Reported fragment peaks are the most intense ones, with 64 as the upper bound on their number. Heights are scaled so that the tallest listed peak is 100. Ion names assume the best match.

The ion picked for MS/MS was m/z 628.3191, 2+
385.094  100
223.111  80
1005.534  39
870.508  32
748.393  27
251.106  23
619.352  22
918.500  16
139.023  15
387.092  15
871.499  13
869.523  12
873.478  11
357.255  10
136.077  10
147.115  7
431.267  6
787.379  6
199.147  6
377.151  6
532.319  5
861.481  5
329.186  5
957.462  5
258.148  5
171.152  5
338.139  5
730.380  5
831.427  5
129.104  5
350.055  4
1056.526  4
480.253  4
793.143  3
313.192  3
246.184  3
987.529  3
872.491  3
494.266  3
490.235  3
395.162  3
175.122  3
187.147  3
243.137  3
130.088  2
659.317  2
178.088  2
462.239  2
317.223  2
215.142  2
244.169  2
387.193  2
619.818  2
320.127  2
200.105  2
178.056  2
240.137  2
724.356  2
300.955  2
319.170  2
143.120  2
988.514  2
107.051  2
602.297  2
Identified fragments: 147.115 is y1; 246.184 is y2; 431.267 is y4; 532.319 is y5; 619.352 is y6; 748.393 is y7; 861.481 is y8; 918.500 is y9; 1005.534 is y10; 251.106 is b2; 338.139 is b3; 395.162 is b4; 129.104 is y1-H2O; 130.088 is y1-NH3; 730.380 is y7-H2O; 987.529 is y10-H2O; 988.514 is y10-NH3; 494.266 is y10-H2O(2+); 320.127 is b3-H2O; 377.151 is b4-H2O; 490.235 is b5-H2O; 223.111 is a2; 215.142 is internal LE-CO; 240.137 is internal SGL-H2O; 243.137 is internal LE; 258.148 is internal SGL; 387.193 is internal SGLE; 136.077 is imm Y
Candidate sequences:
#1 SYSGLESTGQVK (prob. 0.50)
#2 SYSGIESTGQVK (prob. 0.50)
Observed mass: 1254.624 Da

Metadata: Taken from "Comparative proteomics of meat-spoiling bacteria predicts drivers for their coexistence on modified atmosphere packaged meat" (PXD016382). Conditions of this sample: material: bacterial cells; medium: meat simulation medium; time: exponential growth phase. Protease used: trypsin. Mass spectrometer: Q Exactive HF-X. Fragmentation method: HCD.